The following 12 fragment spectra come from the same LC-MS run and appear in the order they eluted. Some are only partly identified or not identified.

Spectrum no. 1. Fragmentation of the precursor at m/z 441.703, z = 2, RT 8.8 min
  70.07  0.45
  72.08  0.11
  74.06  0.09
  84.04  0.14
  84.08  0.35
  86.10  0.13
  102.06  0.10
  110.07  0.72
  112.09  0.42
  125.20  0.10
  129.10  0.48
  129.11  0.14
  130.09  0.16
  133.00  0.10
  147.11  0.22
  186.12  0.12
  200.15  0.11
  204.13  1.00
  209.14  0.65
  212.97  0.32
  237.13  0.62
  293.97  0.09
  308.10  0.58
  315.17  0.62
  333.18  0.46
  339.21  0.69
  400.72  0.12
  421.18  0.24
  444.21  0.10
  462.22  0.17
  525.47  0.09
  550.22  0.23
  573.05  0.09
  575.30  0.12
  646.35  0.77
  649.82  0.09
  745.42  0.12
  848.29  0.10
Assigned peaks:
| m/z | ion |
|---|---|
| 147.11 | y1 +K |
| 204.13 | y2 +G |
| 333.18 | y3 +E |
| 462.22 | y4 +E |
| 575.30 | y5 +L |
| 308.10 | b2 +RC[Trioxidation] |
| 421.18 | b3 +L |
| 550.22 | b4 +E |
| 129.10 | y1-H2O |
| 130.09 | y1-NH3 |
| 186.12 | y2-H2O |
| 315.17 | y3-H2O |
| 444.21 | y4-H2O |
| 129.11 | a1 |
| 84.04 | imm(E-H2O) |
| 84.08 | imm(K-NH3) |
| 86.10 | imm(L/I) |
| 102.06 | imm(E) |
| 112.09 | imm(R-NH3) |
Rank 1: RC[Trioxidation]LEEGK [90%]
Cleavages seen: 5 of 6 | Source protein: NADH dehydrogenase [ubiquinone] 1 alpha subcomplex subunit 8 (NDUFA8, P42029) | Neutral mass: 881.391 Da

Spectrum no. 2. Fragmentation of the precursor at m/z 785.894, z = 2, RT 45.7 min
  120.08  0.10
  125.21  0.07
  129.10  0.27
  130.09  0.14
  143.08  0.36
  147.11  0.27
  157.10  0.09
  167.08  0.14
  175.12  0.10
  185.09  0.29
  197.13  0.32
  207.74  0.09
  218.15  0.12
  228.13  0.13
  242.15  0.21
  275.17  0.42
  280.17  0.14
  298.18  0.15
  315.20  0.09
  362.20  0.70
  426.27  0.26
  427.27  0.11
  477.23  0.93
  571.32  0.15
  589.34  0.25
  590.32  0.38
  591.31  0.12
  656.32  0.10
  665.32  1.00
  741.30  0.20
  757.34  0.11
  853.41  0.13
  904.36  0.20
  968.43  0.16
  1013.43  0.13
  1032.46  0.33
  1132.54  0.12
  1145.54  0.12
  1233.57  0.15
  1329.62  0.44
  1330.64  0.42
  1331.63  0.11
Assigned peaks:
| m/z | ion |
|---|---|
| 147.11 | y1 +K |
| 218.15 | y2 +A |
| 275.17 | y3 +G |
| 362.20 | y4 +S |
| 477.23 | y5 +D |
| 590.32 | y6 +L |
| 741.30 | y7 +C[Trioxidation] |
| 904.36 | y8 +Y |
| 1032.46 | y9 +K |
| 1145.54 | y10 +I |
| 1329.62 | y12 +PS |
| 665.32 | y12++ |
| 143.08 | b2 +AA |
| 242.15 | b3 +V |
| 129.10 | y1-H2O |
| 130.09 | y1-NH3 |
| 656.32 | y12-H2O++ |
| 157.10 | internal PS-CO |
| 167.08 | internal PS-H2O |
| 185.09 | internal PS |
| 197.13 | internal VP |
| 280.17 | internal PSI-H2O |
| 298.18 | internal PSI |
| 426.27 | internal PSIK |
| 589.34 | internal PSIKY |
Rank 1: AAVPSIKYC[Trioxidation]LDSGAK [90%]
Cleavages seen: 12 of 14 | Neutral mass: 1569.773 Da

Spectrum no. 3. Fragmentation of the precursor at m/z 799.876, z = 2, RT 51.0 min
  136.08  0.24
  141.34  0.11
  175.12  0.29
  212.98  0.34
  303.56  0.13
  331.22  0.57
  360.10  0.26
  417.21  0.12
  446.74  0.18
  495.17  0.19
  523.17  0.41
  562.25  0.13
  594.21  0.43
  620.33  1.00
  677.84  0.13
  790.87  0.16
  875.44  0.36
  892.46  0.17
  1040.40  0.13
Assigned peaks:
| m/z | ion |
|---|---|
| 175.12 | y1 +R |
| 331.22 | y2 +R |
| 892.46 | y7 |
| 446.74 | y7++ |
| 620.33 | y10++ +YAL |
| 677.84 | y11++ +D |
| 360.10 | b3 +[Formyl]-SED |
| 523.17 | b4 +Y |
| 594.21 | b5 +A |
| 875.44 | y7-NH3 |
| 495.17 | a4 |
| 790.87 | parent-H2O++ |
| 562.25 | internal PSYVD |
| 136.08 | imm(Y) |
Rank 1: [Formyl]-SEDYALPSYVDRR [90%]
Cleavages seen: 7 of 12 | Source protein: Cytochrome c oxidase subunit 4 isoform 1, mitochondrial (COX4I1, P00423) | Neutral mass: 1597.737 Da

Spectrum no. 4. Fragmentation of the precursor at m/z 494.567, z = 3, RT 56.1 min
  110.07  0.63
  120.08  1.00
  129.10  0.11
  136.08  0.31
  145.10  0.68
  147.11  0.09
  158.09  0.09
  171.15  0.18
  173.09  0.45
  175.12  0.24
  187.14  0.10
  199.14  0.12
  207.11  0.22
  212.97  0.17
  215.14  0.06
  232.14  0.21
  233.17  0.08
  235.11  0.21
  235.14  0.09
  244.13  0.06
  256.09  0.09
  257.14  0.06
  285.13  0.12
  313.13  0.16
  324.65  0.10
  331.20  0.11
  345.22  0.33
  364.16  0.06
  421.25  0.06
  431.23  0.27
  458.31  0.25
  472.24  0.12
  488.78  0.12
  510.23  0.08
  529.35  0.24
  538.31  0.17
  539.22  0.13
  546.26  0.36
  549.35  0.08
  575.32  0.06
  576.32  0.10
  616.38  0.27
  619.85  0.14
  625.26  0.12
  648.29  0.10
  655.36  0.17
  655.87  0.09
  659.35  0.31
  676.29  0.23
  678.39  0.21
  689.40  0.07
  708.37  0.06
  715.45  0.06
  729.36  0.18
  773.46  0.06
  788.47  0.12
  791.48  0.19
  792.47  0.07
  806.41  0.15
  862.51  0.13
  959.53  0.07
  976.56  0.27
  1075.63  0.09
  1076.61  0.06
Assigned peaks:
| m/z | ion |
|---|---|
| 175.12 | y1 +R |
| 232.14 | y2 +G |
| 431.23 | y4 +AQ |
| 546.26 | y5 +D |
| 659.35 | y6 +L |
| 806.41 | y7 +F |
| 472.24 | y8++ +H |
| 313.13 | b2 +[Formyl]-FH |
| 539.22 | b4 +PE |
| 676.29 | b5 +H |
| 158.09 | y1-NH3 |
| 285.13 | a2 |
| 648.29 | a5 |
| 364.16 | internal HPE |
| 110.07 | imm(H) |
| 120.08 | imm(F) |
Rank 1: [Formyl]-FHPEHFLDAQGR [85%]
Cleavages seen: 8 of 11 | Neutral mass: 1480.679 Da

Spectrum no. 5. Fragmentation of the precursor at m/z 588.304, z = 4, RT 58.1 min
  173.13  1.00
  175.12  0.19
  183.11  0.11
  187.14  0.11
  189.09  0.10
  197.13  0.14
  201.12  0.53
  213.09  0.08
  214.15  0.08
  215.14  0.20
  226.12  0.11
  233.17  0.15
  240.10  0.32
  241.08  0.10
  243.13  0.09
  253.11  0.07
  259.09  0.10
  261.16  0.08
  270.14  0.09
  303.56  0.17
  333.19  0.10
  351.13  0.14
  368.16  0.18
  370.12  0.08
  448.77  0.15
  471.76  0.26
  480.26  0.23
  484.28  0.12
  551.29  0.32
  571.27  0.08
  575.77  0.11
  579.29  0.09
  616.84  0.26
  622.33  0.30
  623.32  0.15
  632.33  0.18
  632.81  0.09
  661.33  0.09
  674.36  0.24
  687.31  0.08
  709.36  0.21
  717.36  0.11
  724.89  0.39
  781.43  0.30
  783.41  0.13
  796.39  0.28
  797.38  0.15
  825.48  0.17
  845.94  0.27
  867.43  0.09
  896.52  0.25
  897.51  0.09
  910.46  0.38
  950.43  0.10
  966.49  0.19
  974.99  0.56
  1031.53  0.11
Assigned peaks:
| m/z | ion |
|---|---|
| 616.84 | y10++ |
| 674.36 | y11++ +D |
| 724.89 | y12++ +T |
| 781.43 | y13++ +L |
| 845.94 | y14++ +E |
| 910.46 | y15++ +E |
| 974.99 | y16++ +E |
| 1031.53 | y17++ +L |
| 201.12 | b2 +VT |
| 551.29 | y9-H2O++ |
| 966.49 | y16-NH3++ |
| 183.11 | b2-H2O |
| 270.14 | b3-H2O |
| 173.13 | a2 |
| 187.14 | internal LT-CO |
| 189.09 | internal TS |
| 197.13 | internal LT-H2O |
| 215.14 | internal LT |
| 241.08 | internal EE-H2O |
| 243.13 | internal LE |
| 259.09 | internal EE |
Rank 1: VTSLEEELTDLRTEKESLEK with an M+1 precursor [90%]
Cleavages seen: 9 of 19 | Source protein: peptidylprolyl isomerase (FKBP15, A0AAA9TG77) | Neutral mass: 2349.187 Da (M+1 peak)

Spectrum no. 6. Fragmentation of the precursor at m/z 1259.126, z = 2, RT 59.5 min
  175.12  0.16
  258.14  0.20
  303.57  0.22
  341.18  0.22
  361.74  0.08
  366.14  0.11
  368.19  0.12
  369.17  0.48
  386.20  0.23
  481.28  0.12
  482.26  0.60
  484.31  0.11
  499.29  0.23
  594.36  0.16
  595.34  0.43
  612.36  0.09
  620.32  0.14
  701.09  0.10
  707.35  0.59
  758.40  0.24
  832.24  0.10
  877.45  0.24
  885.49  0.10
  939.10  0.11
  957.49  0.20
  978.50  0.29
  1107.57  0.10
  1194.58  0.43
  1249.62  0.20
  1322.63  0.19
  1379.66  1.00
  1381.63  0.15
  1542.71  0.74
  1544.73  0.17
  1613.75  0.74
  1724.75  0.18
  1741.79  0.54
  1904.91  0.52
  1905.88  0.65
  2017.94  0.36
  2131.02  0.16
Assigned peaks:
| m/z | ion |
|---|---|
| 175.12 | y1 +R |
| 620.32 | y5 |
| 707.35 | y6 +S |
| 877.45 | y8 +GI |
| 978.50 | y9 +T |
| 1107.57 | y10 +E |
| 1194.58 | y11 +S |
| 1322.63 | y12 +Q |
| 1379.66 | y13 +G |
| 1542.71 | y14 +Y |
| 1613.75 | y15 +A |
| 1741.79 | y16 +Q |
| 1904.91 | y17 +Y |
| 2017.94 | y18 +L |
| 2131.02 | y19 +L |
| 386.20 | b4 |
| 499.29 | b5 +L |
| 612.36 | b6 +L |
| 368.19 | b4-H2O |
| 369.17 | b4-NH3 |
| 481.28 | b5-H2O |
| 482.26 | b5-NH3 |
| 594.36 | b6-H2O |
| 595.34 | b6-NH3 |
| 758.40 | b7-NH3 |
| 885.49 | b8-H2O |
| 957.49 | b9-NH3 |
| 1249.62 | parent-H2O++ |
| 258.14 | internal TGV |
Rank 1: QTGVLLYQAYGQSETGISC[Propionamide]GTLR with an M+1 precursor [99%]
Cleavages seen: 15 of 22 | Source protein: Acyl-coenzyme A synthetase ACSM1, mitochondrial (ACSM1, Q9BEA2) | Neutral mass: 2516.237 Da (M+1 peak)

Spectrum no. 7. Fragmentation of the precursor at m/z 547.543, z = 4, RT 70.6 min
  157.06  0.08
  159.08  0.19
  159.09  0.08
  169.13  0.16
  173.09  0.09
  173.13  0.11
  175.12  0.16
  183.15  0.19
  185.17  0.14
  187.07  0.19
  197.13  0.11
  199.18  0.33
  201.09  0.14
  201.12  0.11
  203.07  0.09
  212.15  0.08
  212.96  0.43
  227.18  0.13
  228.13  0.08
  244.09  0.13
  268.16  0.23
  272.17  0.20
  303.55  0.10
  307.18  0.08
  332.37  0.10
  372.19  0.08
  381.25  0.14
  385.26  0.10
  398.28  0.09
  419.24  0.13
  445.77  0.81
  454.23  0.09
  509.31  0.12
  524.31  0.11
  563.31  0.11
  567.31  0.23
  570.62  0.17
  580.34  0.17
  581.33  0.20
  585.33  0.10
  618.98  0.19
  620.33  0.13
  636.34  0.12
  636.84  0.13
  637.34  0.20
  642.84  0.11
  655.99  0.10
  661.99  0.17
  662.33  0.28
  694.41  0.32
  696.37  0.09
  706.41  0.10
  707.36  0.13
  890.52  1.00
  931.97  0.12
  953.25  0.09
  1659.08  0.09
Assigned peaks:
| m/z | ion |
|---|---|
| 175.12 | y1 +R |
| 272.17 | y2 +P |
| 419.24 | y3 +F |
| 694.41 | y5 +FK |
| 890.52 | y7 +PV |
| 445.77 | y7++ |
| 581.33 | y10++ +DGV |
| 187.07 | b2 +AD |
| 454.23 | b5 +PLG |
| 567.31 | b6 +L |
| 636.34 | y11-H2O++ |
| 636.84 | y11-NH3++ |
| 159.08 | a2 |
| 268.16 | internal PLG |
| 381.25 | internal PLGL |
| 509.31 | internal PLGLQ |
| 580.34 | internal PLGLQA |
Rank 1: ADPLGLQAEQDGVPVFKFPR with an M+3 precursor [90%]
Cleavages seen: 9 of 19 | Source protein: 10-formyltetrahydrofolate dehydrogenase (ALDH1L1, E1BMG9) | Neutral mass: 2186.143 Da (M+3 peak)

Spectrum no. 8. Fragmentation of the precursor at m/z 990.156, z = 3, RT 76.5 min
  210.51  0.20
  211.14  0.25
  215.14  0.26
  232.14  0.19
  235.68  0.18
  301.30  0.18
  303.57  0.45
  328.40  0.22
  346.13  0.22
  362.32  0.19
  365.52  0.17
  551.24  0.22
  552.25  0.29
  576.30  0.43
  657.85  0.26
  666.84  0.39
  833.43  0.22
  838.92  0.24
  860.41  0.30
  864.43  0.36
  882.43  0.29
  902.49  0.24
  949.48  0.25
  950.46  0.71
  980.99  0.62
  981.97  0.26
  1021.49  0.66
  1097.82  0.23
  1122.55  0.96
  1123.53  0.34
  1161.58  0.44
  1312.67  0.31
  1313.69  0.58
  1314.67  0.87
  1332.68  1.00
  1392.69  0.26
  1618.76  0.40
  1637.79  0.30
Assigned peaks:
| m/z | ion |
|---|---|
| 576.30 | y6 |
| 950.46 | y9 +SC[Propionamide]I |
| 1021.49 | y10 +A |
| 1122.55 | y11 +T |
| 1332.68 | y13 +PI |
| 666.84 | y13++ |
| 1161.58 | b9 |
| 1314.67 | y13-H2O |
| 657.85 | y13-H2O++ |
| 1618.76 | b14-H2O |
| 211.14 | internal PI |
| 215.14 | internal IT |
| 552.25 | internal LDHW |
Rank 1: VPVLDHWWQTETGSPITASC[Propionamide]IGLGN[Deamidated]SK [55%]
Neutral mass: 2967.446 Da

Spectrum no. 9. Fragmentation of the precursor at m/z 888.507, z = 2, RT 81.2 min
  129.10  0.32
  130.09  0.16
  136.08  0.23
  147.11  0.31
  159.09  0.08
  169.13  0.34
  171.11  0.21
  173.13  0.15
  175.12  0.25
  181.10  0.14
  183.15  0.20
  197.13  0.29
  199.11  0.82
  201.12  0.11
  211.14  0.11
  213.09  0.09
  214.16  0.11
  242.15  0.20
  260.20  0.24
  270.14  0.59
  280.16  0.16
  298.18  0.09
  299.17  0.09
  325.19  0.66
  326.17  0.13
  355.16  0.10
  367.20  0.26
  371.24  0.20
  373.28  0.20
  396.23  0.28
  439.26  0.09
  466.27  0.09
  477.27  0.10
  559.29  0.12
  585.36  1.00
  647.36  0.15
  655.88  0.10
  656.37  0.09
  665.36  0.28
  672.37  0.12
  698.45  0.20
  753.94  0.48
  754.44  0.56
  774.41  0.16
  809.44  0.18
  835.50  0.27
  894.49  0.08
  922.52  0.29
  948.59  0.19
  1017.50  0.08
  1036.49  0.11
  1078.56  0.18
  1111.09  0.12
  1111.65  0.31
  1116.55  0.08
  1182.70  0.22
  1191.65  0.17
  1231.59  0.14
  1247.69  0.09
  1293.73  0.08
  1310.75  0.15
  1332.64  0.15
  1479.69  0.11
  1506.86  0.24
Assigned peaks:
| m/z | ion |
|---|---|
| 147.11 | y1 +K |
| 260.20 | y2 +I |
| 373.28 | y3 +I |
| 585.36 | y5 +PD |
| 698.45 | y6 +I |
| 835.50 | y7 +H |
| 948.59 | y8 +L |
| 1111.65 | y9 +Y |
| 1310.75 | y11 +QA |
| 655.88 | y11++ |
| 1506.86 | y13 +PV |
| 753.94 | y13++ |
| 199.11 | b2 +[Formyl]-GL |
| 270.14 | b3 +A |
| 367.20 | b4 +P |
| 466.27 | b5 +V |
| 665.36 | b7 +QA |
| 1191.65 | b11 |
| 129.10 | y1-H2O |
| 130.09 | y1-NH3 |
| 181.10 | b2-H2O |
| 171.11 | a2 |
| 242.15 | a3 |
| 169.13 | internal PV-CO |
| 183.15 | internal IP-CO |
| 197.13 | internal PV |
| 211.14 | internal IP |
| 213.09 | internal PD |
| 299.17 | internal VQA |
| 325.19 | internal PVQ |
| 326.17 | internal IPD |
| 396.23 | internal APVQ |
| 439.26 | internal IPDI |
| 559.29 | internal PVQAY |
| 672.37 | internal PVQAYL |
| 136.08 | imm(Y) |
| 754.44 | y13++ M+1 |
Rank 1: [Formyl]-GLAPVQAYLHIPDIIK [90%]
Cleavages seen: 12 of 15 | Neutral mass: 1774.999 Da

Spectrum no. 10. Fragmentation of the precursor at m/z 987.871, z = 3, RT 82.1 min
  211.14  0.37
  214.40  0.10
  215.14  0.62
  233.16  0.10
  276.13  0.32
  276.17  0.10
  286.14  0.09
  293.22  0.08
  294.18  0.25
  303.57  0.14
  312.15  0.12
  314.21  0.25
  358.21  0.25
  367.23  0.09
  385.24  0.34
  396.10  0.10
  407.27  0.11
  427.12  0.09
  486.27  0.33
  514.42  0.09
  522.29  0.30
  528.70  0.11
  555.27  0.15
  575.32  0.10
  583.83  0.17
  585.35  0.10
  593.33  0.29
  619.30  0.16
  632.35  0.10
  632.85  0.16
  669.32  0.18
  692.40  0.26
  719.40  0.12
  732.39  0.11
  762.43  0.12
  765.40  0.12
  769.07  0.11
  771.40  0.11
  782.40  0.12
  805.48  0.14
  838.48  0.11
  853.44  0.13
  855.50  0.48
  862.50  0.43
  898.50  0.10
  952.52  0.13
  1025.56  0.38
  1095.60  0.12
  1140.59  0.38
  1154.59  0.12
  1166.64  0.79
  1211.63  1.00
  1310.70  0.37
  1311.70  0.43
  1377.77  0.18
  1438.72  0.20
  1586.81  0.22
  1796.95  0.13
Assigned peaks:
| m/z | ion |
|---|---|
| 294.18 | y2 +FK |
| 407.27 | y3 +L |
| 522.29 | y4 +D |
| 593.33 | y5 +A |
| 692.40 | y6 +V |
| 805.48 | y7 +I |
| 862.50 | y8 +G |
| 1025.56 | y9 +Y |
| 1140.59 | y10 +D |
| 1211.63 | y11 +A |
| 1310.70 | y12 +V |
| 898.50 | y16++ |
| 215.14 | b2 +TI |
| 314.21 | b3 +V |
| 385.24 | b4 +A |
| 855.50 | b8 |
| 1095.60 | b10 +PE[Methyl] |
| 1166.64 | b11 +A |
| 583.83 | b11++ |
| 632.35 | b12++ +P |
| 762.43 | b14++ +IF |
| 575.32 | y5-H2O |
| 367.23 | b4-H2O |
| 211.14 | internal PI |
| 276.13 | internal FQ |
| 312.15 | internal PE[Methyl]A |
| 358.21 | internal PIF |
| 486.27 | internal PIFQ |
| 1311.70 | y12 M+1 |
Rank 1: TIVAINKDPE[Methyl]APIFQVADYGIVADLFK [85%]
Cleavages seen: 19 of 26 | Source protein: Electron transfer flavoprotein subunit alpha, mitochondrial (ETFA, Q2KJE4) | Neutral mass: 2960.591 Da

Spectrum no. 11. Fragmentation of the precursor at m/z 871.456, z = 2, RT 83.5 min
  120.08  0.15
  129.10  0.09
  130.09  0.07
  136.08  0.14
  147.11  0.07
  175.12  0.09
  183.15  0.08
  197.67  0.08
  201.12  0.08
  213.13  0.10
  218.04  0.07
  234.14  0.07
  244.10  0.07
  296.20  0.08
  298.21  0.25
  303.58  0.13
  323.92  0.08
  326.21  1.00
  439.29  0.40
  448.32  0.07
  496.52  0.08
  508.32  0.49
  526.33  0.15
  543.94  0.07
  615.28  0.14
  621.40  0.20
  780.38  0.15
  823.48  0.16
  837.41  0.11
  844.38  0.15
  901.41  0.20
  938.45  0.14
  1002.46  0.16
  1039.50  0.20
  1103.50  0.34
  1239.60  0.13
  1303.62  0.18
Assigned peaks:
| m/z | ion |
|---|---|
| 147.11 | y1 +K |
| 234.14 | y2 +S |
| 615.28 | y5 +SM[Oxidation]F |
| 844.38 | y8 +GTA |
| 901.41 | y9 +G |
| 1002.46 | y10 +T |
| 1103.50 | y11 +T |
| 1303.62 | y13 +SL |
| 213.13 | b2 +[Formyl]-LA |
| 326.21 | b3 +I |
| 439.29 | b4 +L |
| 526.33 | b5 +S |
| 129.10 | y1-H2O |
| 130.09 | y1-NH3 |
| 780.38 | y8-CH4SO |
| 837.41 | y9-CH4SO |
| 1039.50 | y11-CH4SO |
| 508.32 | b5-H2O |
| 621.40 | b6-H2O |
| 823.48 | b8-H2O |
| 298.21 | a3 |
| 201.12 | internal LS |
| 120.08 | imm(F) |
Rank 1: [Formyl]-LAILSLTTGGTASM[Oxidation]FSK [90%]
Cleavages seen: 11 of 16 | Source protein: Ribosyldihydronicotinamide dehydrogenase [quinone] (NQO2, Q3SZT2) | Neutral mass: 1740.897 Da

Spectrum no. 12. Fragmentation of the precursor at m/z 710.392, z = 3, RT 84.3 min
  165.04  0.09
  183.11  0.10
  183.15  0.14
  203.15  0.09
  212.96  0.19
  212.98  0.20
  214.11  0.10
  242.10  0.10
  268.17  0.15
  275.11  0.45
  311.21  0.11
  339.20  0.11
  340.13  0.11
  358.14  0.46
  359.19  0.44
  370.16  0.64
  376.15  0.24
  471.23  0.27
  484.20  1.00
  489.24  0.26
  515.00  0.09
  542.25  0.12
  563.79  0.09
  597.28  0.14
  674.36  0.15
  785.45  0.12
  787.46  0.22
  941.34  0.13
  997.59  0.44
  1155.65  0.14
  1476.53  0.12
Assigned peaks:
| m/z | ion |
|---|---|
| 359.19 | y3 +PDK |
| 674.36 | y6 +TTL |
| 787.46 | y7 +L |
| 997.59 | y9 +PL |
| 1155.65 | y11 +GT |
| 785.45 | y15++ |
| 275.11 | b2 +[Formyl]-VM[Oxidation] |
| 376.15 | b3 +T |
| 489.24 | b4 +I |
| 358.14 | b3-H2O |
| 471.23 | b4-H2O |
| 542.25 | b5-H2O |
| 268.17 | internal PGL |
| 339.20 | internal IAPG |
Rank 1: [Formyl]-VM[Oxidation]TIAPGLFGTPLLTTLPDK [40%]
Neutral mass: 2128.154 Da

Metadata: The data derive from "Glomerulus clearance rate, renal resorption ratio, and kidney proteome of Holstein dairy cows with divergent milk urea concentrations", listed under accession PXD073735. The analysed material came from Bos taurus. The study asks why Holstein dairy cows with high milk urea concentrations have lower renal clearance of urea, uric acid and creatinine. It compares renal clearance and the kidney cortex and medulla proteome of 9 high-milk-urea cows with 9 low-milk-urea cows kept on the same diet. Sample conditions: strain: German Holstein; material: kidney cortex and medulla; medium: total mixed ration, 15% crude protein. Digested with trypsin. Measurements were performed with Q Exactive HF as the instrument.